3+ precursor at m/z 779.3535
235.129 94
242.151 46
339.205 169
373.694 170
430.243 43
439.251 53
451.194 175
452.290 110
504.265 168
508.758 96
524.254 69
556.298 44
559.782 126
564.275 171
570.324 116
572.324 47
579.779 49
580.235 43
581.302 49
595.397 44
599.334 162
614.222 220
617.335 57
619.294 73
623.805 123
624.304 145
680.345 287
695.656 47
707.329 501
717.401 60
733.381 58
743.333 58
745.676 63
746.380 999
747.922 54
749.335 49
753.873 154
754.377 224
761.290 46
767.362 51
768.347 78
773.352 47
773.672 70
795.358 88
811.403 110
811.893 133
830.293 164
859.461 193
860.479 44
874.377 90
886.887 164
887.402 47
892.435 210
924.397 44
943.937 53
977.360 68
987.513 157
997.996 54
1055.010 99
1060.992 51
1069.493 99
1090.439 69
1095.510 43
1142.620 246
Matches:
  TDPHLC(+47.98)DFLETHFLDEEVK [0.90]
Monoisotopic mass: 2335.0314 Da
Precursor mass error: +3.1 ppm
Matched intensity: 40%
Backbone bonds with an ion: 10 of 18
From protein: Ferritin light chain (FTL, P02792)
Protein positions: 122-140
Taxon: Homo sapiens
Measured neutral mass: 2335.039 Da
Peak identities:
| m/z | ion |
|---|---|
| 451.194 | b4+ |
| 504.265 | y4+ |
| 508.758 | y8++ |
| 564.275 | b5+ |
| 614.222 | int. PHLC(+47.98)D |
| 619.294 | y5+ |
| 623.805 | y10++ |
| 624.304 | y10++ isotope |
| 680.345 | y11++ |
| 707.329 | y17+++ |
| 753.873 | y12++ |
| 754.377 | y12++ isotope |
| 761.290 | int. PHLC(+47.98)DF |
| 773.352 | precursor-H2O+++ |
| 773.672 | precursor-NH3+++ |
| 811.403 | y13++ |
| 830.293 | b7+ |
| 886.887 | y14++ |
| 977.360 | b8+ |
| 1090.439 | b9+ |

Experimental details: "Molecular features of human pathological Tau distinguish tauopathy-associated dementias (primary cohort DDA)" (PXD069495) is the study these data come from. The sample analysed here came from Homo sapiens. Conditions of this sample: material: cerebral cortex; clinical group: chronic traumatic encephalopathy; extract: sarkosyl-insoluble fraction. Proteins were digested with trypsin. MS/MS acquired on timsTOF Pro.